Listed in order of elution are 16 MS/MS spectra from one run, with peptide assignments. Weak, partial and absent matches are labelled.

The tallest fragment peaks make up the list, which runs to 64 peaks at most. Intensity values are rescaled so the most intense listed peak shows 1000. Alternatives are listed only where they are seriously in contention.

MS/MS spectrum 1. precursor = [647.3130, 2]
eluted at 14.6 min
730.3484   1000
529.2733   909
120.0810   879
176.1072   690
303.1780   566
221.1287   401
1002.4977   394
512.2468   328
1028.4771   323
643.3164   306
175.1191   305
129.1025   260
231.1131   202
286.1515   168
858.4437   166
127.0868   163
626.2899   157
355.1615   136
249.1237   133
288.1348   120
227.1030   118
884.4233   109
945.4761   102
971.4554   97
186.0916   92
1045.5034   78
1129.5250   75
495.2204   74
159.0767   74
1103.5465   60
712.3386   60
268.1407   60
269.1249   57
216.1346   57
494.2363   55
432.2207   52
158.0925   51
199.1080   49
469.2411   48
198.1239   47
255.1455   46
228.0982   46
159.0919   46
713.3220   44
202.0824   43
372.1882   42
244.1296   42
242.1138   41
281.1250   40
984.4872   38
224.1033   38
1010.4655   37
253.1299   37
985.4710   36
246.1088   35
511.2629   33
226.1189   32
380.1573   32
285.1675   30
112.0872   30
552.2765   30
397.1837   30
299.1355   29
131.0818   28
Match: no peptide assigned

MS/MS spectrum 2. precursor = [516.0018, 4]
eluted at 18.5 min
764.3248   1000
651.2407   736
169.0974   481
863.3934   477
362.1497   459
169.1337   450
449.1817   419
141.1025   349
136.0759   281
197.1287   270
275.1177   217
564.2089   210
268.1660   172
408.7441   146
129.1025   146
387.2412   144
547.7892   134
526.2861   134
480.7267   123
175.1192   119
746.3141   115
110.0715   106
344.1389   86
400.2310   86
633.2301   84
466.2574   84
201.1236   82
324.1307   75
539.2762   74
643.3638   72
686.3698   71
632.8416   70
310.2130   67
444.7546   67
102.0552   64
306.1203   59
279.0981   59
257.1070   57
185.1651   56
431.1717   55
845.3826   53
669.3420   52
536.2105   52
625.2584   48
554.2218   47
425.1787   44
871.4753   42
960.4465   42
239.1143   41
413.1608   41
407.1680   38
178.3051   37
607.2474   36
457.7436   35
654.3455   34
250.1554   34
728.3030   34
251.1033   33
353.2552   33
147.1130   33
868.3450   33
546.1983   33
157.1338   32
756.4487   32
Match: GEHTEAEGGVYDISNK(carb)RR (0.35) / other (0.65)
Labelled peaks: imm(E) 102.06 | imm(H) 110.07 | imm(Y) 136.08 | y1+ 175.12 | b3-H2O+ 306.12 | b3+ 324.13 | y6-NH3++ 400.23 | b4-H2O+ 407.17 | y6++ 408.74 | b4+ 425.18 | y7-NH3++ 457.74 | y7++ 466.26 | b5-H2O+ 536.21 | y8-NH3++ 539.28 | y8++ 547.79 | b5+ 554.22 | b6-H2O+ 607.25 | b6+ 625.26 | y11++ 654.35 | y5-NH3+ 686.37 | b9+ 868.35

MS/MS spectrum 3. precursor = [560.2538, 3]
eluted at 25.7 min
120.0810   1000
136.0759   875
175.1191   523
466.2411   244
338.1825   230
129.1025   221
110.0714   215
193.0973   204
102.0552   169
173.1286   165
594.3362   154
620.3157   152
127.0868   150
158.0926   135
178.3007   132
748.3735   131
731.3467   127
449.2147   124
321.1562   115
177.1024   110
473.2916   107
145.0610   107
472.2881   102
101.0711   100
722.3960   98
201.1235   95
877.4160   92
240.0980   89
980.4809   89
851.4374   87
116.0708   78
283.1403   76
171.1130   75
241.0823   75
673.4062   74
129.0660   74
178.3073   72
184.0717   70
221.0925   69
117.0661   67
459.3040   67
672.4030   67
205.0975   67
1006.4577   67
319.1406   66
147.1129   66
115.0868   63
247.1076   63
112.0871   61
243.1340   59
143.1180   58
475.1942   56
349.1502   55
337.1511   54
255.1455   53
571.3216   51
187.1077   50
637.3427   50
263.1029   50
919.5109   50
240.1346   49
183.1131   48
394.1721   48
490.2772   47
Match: no peptide assigned

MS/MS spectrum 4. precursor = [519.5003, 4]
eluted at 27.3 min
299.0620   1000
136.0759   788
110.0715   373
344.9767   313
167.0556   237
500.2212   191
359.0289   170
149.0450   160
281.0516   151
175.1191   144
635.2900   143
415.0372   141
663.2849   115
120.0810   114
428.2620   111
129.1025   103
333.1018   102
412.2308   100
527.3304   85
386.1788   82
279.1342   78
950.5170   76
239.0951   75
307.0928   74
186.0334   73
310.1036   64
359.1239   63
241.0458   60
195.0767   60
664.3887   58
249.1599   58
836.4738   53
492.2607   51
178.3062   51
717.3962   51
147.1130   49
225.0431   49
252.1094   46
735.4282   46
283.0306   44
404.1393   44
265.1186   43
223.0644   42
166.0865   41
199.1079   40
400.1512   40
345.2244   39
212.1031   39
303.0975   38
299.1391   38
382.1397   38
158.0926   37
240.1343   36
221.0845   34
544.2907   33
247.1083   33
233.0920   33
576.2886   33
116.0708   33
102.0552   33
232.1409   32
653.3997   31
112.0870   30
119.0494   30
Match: NPEYYGSLHNTAHVM(ox)LGR (0.80) / other (0.20)
Labelled peaks: imm(E) 102.06 | imm(H) 110.07 | imm(R-NH3) 112.09 | imm(Y) 136.08 | y1-NH3+ 158.09 | y1+ 175.12 | b2-NH3+ 195.08 | b2+ 212.10 | y2+ 232.14 | y3+ 345.22 | y4-CH4SO+ 428.26 | y4+ 492.26 | y5-CH4SO+ 527.33 | y10-CH4SO++ 544.29 | y10++ 576.29 | y6-CH4SO+ 664.39 | y7-CH4SO+ 735.43 | y8-CH4SO+ 836.47 | y9-CH4SO+ 950.52

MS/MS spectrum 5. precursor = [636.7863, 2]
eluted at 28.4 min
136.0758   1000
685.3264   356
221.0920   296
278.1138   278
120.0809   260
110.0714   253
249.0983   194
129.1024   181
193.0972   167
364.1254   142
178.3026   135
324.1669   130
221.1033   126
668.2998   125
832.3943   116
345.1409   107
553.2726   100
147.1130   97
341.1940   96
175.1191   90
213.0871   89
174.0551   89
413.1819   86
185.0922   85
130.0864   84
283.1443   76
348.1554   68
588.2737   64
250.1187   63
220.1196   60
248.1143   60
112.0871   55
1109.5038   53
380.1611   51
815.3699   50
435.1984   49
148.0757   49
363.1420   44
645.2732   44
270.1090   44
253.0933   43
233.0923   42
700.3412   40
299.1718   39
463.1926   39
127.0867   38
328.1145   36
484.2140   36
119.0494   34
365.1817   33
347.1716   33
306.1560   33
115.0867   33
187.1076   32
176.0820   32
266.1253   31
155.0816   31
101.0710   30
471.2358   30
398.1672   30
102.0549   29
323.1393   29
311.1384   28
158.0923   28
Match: YGGYFPSRPDN (0.99)
Calculated mass: 1271.5571 Da | Error: +0.7 ppm | Cleavages seen: 7 of 10 | Termini: one end was not made by the enzyme
Labelled peaks: imm(R-NH3) 112.09 | imm(F) 120.08 | imm(Y) 136.08 | int(PS) 185.09 | a2+ 193.10 | int(PD) 213.09 | b2+ 221.09 | a3+ 250.12 | b3+ 278.11 | int(YF-CO) 283.14 | int(YF) 311.14 | y3-NH3+ 328.11 | int(PSR) 341.19 | y3+ 345.14 | y4-NH3+ 484.21 | int(PSRPD) 553.27 | y5+ 588.27 | y6-NH3+ 668.30 | y6+ 685.33 | y7-NH3+ 815.37 | y7+ 832.39 | y10+ 1109.50

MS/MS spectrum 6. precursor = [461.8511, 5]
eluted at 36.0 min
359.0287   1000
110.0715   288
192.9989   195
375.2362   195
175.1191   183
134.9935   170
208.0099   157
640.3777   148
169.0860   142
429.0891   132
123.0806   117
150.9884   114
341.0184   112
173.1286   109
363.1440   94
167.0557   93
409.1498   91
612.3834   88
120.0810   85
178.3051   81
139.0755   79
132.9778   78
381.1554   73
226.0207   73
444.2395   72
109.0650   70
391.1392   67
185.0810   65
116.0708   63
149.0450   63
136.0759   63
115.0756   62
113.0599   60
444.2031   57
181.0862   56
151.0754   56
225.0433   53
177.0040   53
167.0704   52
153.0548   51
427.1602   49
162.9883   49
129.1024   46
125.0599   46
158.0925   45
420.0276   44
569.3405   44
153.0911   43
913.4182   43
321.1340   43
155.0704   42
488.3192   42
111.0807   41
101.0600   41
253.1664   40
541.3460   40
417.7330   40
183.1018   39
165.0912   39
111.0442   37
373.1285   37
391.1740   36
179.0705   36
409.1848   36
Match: IRDAIAHGYFTGRDGSVISIR selected as M+1 (0.90)
Calculated mass: 2303.2135 Da | Cleavages seen: 6 of 20
Labelled peaks: imm(H) 110.07 | imm(F) 120.08 | imm(Y) 136.08 | y1-NH3+ 158.09 | y1+ 175.12 | b2-NH3+ 253.17 | y3+ 375.24 | b8++ 417.73 | y4+ 488.32 | a5+ 541.35 | b5+ 569.34 | a6+ 612.38 | b6+ 640.38

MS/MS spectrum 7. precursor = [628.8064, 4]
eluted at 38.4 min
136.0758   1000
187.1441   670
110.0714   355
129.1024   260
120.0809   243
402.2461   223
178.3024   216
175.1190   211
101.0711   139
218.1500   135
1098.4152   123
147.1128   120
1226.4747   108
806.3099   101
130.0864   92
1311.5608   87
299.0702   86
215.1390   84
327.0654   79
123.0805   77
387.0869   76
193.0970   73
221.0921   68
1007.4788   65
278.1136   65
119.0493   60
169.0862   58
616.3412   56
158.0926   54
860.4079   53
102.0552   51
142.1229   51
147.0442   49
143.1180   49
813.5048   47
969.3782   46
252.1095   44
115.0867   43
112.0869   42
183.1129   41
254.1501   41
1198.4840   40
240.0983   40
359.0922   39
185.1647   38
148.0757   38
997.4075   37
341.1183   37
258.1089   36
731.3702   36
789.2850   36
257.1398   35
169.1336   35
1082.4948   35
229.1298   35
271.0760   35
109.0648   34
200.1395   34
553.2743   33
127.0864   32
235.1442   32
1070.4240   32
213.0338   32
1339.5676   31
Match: YGGYFPSRPDKVHFEDVDGVAR selected as M+1 (0.90)
Calculated mass: 2510.1979 Da | Cleavages seen: 8 of 21 | Protein match: Tyrosinase copper-binding domain-containing protein (O3P69_015327, A0AAW0T3R8) | Position in protein: 287-308 | Organism: Scylla paramamosain
Labelled peaks: imm(E) 102.06 | imm(H) 110.07 | imm(R-NH3) 112.09 | imm(F) 120.08 | imm(Y) 136.08 | y1-NH3+ 158.09 | y1+ 175.12 | a2+ 193.10 | b2+ 221.09 | y2-NH3+ 229.13 | b3+ 278.11 | y4+ 402.25 | int(PSRPD) 553.27 | y6+ 616.34 | y7+ 731.37 | y8+ 860.41 | y9+ 1007.48

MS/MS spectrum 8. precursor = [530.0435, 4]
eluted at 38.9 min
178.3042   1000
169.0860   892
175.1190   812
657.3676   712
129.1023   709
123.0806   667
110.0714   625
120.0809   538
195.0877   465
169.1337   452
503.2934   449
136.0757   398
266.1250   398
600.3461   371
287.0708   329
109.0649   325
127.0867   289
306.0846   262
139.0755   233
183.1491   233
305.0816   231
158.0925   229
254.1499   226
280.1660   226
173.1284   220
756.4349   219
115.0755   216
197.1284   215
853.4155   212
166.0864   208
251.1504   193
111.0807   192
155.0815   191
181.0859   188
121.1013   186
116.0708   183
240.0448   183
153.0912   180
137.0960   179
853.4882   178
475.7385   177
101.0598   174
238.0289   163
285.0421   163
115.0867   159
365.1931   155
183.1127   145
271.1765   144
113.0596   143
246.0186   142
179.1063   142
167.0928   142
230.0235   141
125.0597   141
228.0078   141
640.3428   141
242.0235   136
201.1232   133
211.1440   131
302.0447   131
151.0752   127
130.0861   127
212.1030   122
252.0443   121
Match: GHAVKDTGSPISIPVGPGTLGR selected as M+1 (0.99)
Calculated mass: 2115.1437 Da | Cleavages seen: 11 of 21 | Protein match: ATP synthase subunit beta (O3P69_008867, A0AAW0TPS3) | Position in protein: 119-140 | Organism: Scylla paramamosain
Labelled peaks: imm(H) 110.07 | y1-NH3+ 158.09 | a2+ 167.09 | y1+ 175.12 | b2+ 195.09 | int(GPG) 212.10 | int(PVG) 254.15 | b3+ 266.13 | b4+ 365.19 | b10++ 475.74 | y5+ 503.29 | y6+ 600.35 | y7-NH3+ 640.34 | y7+ 657.37 | y8+ 756.43 | b9+ 853.42 | y9+ 853.49

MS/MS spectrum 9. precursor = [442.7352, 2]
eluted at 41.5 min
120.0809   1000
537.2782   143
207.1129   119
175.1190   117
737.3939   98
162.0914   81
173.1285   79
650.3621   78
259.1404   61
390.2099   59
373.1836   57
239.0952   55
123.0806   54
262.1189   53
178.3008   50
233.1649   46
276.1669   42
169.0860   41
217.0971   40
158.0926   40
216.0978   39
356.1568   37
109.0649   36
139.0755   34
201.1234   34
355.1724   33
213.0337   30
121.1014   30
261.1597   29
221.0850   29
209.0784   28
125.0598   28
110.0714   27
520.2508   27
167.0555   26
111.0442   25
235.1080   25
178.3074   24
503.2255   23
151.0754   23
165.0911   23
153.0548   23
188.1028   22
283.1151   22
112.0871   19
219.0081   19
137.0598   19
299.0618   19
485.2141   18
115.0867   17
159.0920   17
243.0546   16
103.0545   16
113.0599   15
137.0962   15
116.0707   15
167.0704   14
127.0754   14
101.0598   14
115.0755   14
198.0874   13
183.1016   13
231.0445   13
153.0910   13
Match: FSLFNTR (0.99)
Calculated mass: 883.4552 Da | Error: +0.7 ppm | Cleavages seen: 6 of 6 | Termini: one end was not made by the enzyme
Labelled peaks: imm(R-NH3) 112.09 | imm(F) 120.08 | y1-NH3+ 158.09 | int(SL-CO) 173.13 | y1+ 175.12 | int(NT-CO) 188.10 | int(NT-H2O) 198.09 | int(SL) 201.12 | a2+ 207.11 | int(NT) 216.10 | b2-H2O+ 217.10 | int(LF-CO) 233.16 | b2+ 235.11 | y2-NH3+ 259.14 | int(LF) 261.16 | int(FN) 262.12 | y2+ 276.17 | y3-NH3+ 373.18 | y3+ 390.21 | y4-NH3+ 520.25 | y4+ 537.28 | y5+ 650.36 | y6+ 737.39

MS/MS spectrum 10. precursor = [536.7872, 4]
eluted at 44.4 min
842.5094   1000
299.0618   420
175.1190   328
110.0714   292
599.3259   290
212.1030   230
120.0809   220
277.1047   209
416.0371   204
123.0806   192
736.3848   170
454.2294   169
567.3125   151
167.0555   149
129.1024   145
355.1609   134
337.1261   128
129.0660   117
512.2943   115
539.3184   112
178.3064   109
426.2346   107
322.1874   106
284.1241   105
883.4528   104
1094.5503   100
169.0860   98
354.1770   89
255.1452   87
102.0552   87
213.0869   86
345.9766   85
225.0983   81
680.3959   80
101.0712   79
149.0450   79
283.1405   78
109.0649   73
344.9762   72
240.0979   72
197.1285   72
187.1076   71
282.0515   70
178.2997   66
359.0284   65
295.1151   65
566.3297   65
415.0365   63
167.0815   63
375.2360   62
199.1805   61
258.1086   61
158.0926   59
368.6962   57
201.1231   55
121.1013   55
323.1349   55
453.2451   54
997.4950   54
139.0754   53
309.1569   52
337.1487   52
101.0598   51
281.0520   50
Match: IPN(deam)AAVLLEQPNFHSHTVR (0.90)
Calculated mass: 2143.1174 Da | Error: +1.1 ppm | Cleavages seen: 10 of 18
Labelled peaks: imm(Q) 101.07 | imm(E) 102.06 | imm(H) 110.07 | imm(F) 120.08 | y1-NH3+ 158.09 | y1+ 175.12 | int(N(deam)AA) 258.11 | int(PN(deam)A) 284.12 | int(EQP-H2O) 337.15 | int(EQP) 355.16 | y6++ 368.70 | y3+ 375.24 | int(PN(deam)AAV) 454.23 | y4+ 512.29 | a6+ 539.32 | b6+ 567.31 | y5+ 599.33 | b7+ 680.40 | y6+ 736.38 | y7+ 883.45 | y8+ 997.50 | y9+ 1094.55

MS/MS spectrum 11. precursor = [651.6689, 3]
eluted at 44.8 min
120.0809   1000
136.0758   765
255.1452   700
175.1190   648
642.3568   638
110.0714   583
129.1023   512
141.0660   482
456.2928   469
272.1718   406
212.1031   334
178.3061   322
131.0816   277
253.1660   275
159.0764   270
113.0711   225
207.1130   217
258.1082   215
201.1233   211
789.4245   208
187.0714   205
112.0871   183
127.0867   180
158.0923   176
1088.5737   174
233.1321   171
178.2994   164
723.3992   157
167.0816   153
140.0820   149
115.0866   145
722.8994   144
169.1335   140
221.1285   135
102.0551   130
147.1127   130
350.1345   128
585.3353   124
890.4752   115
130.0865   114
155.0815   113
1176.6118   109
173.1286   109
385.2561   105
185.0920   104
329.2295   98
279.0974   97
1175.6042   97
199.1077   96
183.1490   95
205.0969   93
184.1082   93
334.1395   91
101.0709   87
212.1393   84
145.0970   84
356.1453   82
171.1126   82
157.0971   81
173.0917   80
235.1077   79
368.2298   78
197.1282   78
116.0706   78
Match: GTAYDLRSPTTFGEALPR selected as M+1 (0.99)
Calculated mass: 1950.9799 Da | Cleavages seen: 12 of 17 | Protein match: Aldose 1-epimerase (O3P69_010438, A0AAW0TVN7) | Position in protein: 249-266 | Organism: Scylla paramamosain
Labelled peaks: imm(E) 102.06 | imm(R-NH3) 112.09 | imm(F) 120.08 | a2+ 131.08 | imm(Y) 136.08 | b2-H2O+ 141.07 | int(TA-CO) 145.10 | int(TA-H2O) 155.08 | int(SP-CO) 157.10 | y1-NH3+ 158.09 | b2+ 159.08 | int(SP-H2O) 167.08 | int(PT-CO) 171.11 | int(TA) 173.09 | y1+ 175.12 | int(SP) 185.09 | int(GE) 187.07 | int(PT) 199.11 | int(FG) 205.10 | int(AY-CO) 207.11 | b3-H2O+ 212.10 | int(AY) 235.11 | y2-NH3+ 255.15 | int(GEA) 258.11 | y2+ 272.17 | int(YD) 279.10 | int(FGE) 334.14 | int(AYD) 350.13 | y3-NH3+ 368.23 | y3+ 385.26 | y4+ 456.29 | y5+ 585.34 | y6+ 642.36 | y13++ 722.90 | y13++ 13C 723.40 | y7+ 789.42 | y8+ 890.48 | y10+ 1088.57 | y11+ 1175.60 | y11+ 13C 1176.61

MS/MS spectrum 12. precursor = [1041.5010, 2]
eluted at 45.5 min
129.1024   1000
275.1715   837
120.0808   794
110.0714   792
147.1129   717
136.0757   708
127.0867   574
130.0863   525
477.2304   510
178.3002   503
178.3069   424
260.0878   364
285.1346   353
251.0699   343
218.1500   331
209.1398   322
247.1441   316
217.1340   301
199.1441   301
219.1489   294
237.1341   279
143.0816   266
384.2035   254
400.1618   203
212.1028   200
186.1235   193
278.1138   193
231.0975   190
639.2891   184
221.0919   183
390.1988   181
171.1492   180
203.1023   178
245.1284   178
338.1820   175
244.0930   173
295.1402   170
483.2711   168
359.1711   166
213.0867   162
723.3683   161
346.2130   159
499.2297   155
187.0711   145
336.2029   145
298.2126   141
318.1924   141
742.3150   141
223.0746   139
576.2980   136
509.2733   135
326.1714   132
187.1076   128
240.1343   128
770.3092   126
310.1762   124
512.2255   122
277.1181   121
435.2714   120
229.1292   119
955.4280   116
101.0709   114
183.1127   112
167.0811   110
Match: GK(carb)TEGM(ox)DFHVVVFVSDGAK (0.35) / other (0.65)
Labelled peaks: imm(H) 110.07 | imm(F) 120.08 | y1-H2O+ 129.10 | y1-NH3+ 130.09 | y1+ 147.11 | b2-NH3+ 212.10 | y2+ 218.15 | b2+ 229.13 | int(DGA) 244.09 | int(SDG) 260.09 | y3+ 275.17 | int(VVV) 298.21 | int(HVV) 336.20 | int(VVF) 346.21 | int(FHV) 384.20 | y4+ 390.20 | int(DFH) 400.16 | int(HVVV) 435.27 | y5+ 477.23 | int(FHVV) 483.27 | int(DFHV) 499.23 | y6+ 576.30 | y7+ 723.37

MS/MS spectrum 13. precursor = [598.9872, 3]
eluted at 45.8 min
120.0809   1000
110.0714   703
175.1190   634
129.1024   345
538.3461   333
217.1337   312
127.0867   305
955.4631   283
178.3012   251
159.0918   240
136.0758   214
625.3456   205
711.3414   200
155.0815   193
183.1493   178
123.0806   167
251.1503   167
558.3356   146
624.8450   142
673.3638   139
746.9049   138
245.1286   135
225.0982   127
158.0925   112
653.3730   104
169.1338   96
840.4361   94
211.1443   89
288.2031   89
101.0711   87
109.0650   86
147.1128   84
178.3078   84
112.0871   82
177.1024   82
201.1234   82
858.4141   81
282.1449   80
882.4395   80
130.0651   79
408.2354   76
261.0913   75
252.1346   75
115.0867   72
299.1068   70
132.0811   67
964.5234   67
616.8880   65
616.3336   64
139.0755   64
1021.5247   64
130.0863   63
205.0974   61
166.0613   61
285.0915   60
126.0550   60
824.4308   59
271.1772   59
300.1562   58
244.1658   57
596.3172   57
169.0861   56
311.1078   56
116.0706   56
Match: FGPPFPIRNDDIHLR selected as M+1 (0.99)
Calculated mass: 1792.9373 Da | Cleavages seen: 8 of 14 | Protein match: Cryptocyanin (O3P69_003801, A0AAW0UGX5) | Position in protein: 274-288 | Organism: Scylla paramamosain
Labelled peaks: imm(H) 110.07 | imm(R-NH3) 112.09 | imm(F) 120.08 | y1-NH3+ 158.09 | y1+ 175.12 | a2+ 177.10 | b2+ 205.10 | int(GPP) 252.13 | y2-NH3+ 271.18 | y2+ 288.20 | y3-NH3+ 408.24 | y4+ 538.35 | int(PIRND) 596.32 | y10-NH3++ 616.33 | y10++ 624.85 | y10++ 13C 625.35 | y5+ 653.37 | int(PIRNDD) 711.34 | y12++ 746.90 | y7+ 882.44 | y8-NH3+ 1021.52

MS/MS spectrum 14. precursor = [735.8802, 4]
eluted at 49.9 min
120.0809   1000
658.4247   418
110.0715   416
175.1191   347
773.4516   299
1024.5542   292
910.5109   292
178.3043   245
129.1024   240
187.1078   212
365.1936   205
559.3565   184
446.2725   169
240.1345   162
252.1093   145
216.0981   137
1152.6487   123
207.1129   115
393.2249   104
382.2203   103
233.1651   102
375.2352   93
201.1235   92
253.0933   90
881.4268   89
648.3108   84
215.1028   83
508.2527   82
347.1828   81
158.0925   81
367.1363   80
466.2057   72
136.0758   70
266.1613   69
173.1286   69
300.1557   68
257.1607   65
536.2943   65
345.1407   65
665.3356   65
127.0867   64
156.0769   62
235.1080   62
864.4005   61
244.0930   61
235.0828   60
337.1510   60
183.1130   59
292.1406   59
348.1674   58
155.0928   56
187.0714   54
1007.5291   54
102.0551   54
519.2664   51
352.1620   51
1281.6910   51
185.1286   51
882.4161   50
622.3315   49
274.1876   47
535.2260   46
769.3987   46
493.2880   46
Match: LNHK(carb)EFSFIADVTNEKNHDVLATVR (0.85) / other (0.15)
Calculated mass: 2939.4890 Da | Error: +0.9 ppm | Cleavages seen: 14 of 24 | Protein match: Tyrosinase copper-binding domain-containing protein (O3P69_015327, A0AAW0T6A2) | Position in protein: 478-502 | Organism: Scylla paramamosain
Labelled peaks: imm(E) 102.06 | imm(H) 110.07 | imm(F) 120.08 | y1-NH3+ 158.09 | int(VT-CO) 173.13 | y1+ 175.12 | int(VT-H2O) 183.11 | int(IA) 185.13 | int(AD) 187.07 | int(DV-CO) 187.11 | int(VT) 201.12 | int(FS-CO) 207.11 | int(DV) 215.10 | int(TN) 216.10 | int(FS) 235.11 | int(NE) 244.09 | int(NH) 252.11 | int(HD) 253.09 | y2-NH3+ 257.16 | y2+ 274.19 | int(IAD) 300.16 | int(TNE) 345.14 | b3-H2O+ 347.18 | b3-NH3+ 348.17 | int(HDV) 352.16 | b3+ 365.19 | int(NHD) 367.14 | y3+ 375.24 | y4+ 446.27 | int(NHDV) 466.21 | b4-NH3+ 519.27 | b4+ 536.29 | y5+ 559.36 | b5-NH3+ 648.31 | y6+ 658.42 | b5+ 665.34 | y7+ 773.45 | b7-H2O+ 881.43 | b7-NH3+ 882.42 | y8+ 910.51 | y9-NH3+ 1007.53 | y9+ 1024.55 | y10+ 1152.65 | y11+ 1281.69

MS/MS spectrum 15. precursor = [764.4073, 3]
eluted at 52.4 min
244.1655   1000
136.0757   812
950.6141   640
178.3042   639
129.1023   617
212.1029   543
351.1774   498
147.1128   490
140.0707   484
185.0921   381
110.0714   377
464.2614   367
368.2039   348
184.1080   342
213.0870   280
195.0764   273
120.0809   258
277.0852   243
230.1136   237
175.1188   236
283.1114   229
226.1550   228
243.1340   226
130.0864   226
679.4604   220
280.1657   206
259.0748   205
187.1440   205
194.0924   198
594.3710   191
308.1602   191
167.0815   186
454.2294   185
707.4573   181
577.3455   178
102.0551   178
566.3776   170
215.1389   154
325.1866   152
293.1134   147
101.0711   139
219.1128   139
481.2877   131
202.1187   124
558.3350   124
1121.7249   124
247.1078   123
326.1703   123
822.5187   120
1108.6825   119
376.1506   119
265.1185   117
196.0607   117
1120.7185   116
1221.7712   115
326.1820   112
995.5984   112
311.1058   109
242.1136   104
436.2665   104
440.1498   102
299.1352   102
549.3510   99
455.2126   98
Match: QTLEM(ox)YESATGIPNRLLLPK selected as M+1 (0.90)
Calculated mass: 2289.2039 Da | Cleavages seen: 6 of 19
Labelled peaks: a1+ 101.07 | imm(E) 102.06 | y1-H2O+ 129.10 | y1-NH3+ 130.09 | imm(Y) 136.08 | y1+ 147.11 | a2+ 202.12 | b2-H2O+ 212.10 | b2-NH3+ 213.09 | y2-H2O+ 226.16 | b2+ 230.11 | y2+ 244.17 | b3-H2O+ 325.19 | b3-NH3+ 326.17 | int(PNR) 368.20 | int(EM(ox)Y) 440.15 | b4-H2O+ 454.23 | b4-NH3+ 455.21 | int(IPNR) 481.29 | int(PNRLL) 594.37 | int(PNRLLL) 707.46 | y8+ 950.61 | y10+ 1120.72 | y10+ 13C 1121.72 | y11+ 1221.77

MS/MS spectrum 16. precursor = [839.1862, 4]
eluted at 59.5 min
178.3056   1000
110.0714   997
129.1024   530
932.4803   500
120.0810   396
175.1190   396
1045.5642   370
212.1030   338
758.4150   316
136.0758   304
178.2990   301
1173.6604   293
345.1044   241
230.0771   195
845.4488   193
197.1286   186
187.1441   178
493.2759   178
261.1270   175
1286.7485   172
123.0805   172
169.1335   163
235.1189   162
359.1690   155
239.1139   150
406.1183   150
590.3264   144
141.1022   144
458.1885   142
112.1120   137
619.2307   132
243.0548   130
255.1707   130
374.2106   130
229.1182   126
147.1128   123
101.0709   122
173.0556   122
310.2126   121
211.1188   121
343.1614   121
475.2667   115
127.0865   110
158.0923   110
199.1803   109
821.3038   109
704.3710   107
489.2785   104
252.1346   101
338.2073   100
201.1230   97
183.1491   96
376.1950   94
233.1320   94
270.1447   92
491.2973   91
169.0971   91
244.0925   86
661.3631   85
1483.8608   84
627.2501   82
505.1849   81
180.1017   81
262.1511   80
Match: (fo)-IITHPNFNGNTLDNDIM(ox)LIKLSSPATLNSR (0.85) / other (0.15)
Calculated mass: 3352.7085 Da | Error: +2.1 ppm | Cleavages seen: 15 of 29 | Protein match: Trypsin (P00761) | Position in protein: 78-107 | Organism: Sus scrofa
Labelled peaks: imm(H) 110.07 | imm(F) 120.08 | int(PA-CO) 141.10 | y1-NH3+ 158.09 | int(PA) 169.10 | y1+ 175.12 | int(LS) 201.12 | int(TH-CO) 211.12 | int(PN) 212.10 | int(LD) 229.12 | int(DN) 230.08 | int(IM(ox)-CO) 233.13 | int(HP) 235.12 | int(TH) 239.11 | int(PAT-H2O) 252.13 | b2+ 255.17 | int(IM(ox)) 261.13 | y2+ 262.15 | int(PAT) 270.14 | b3-H2O+ 338.21 | int(LDN) 343.16 | int(DND) 345.10 | y3-NH3+ 359.17 | int(IM(ox)L) 374.21 | y3+ 376.20 | int(LDND) 458.19 | b4-H2O+ 475.27 | y4+ 489.28 | b4+ 493.28 | b5+ 590.33 | y6+ 661.36 | b6+ 704.37 | y7+ 758.42 | y8+ 845.45 | y9+ 932.48 | y10+ 1045.56 | y11+ 1173.66 | y12+ 1286.75

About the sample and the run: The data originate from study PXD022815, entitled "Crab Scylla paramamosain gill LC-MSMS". Taxon: Scylla paramamosain. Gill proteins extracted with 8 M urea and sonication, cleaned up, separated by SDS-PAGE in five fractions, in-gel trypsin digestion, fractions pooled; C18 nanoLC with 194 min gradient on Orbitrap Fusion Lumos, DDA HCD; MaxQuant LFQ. Proteins were digested with trypsin. The peptide ions were fragmented by HCD; the mass spectrometer was Orbitrap Fusion Lumos.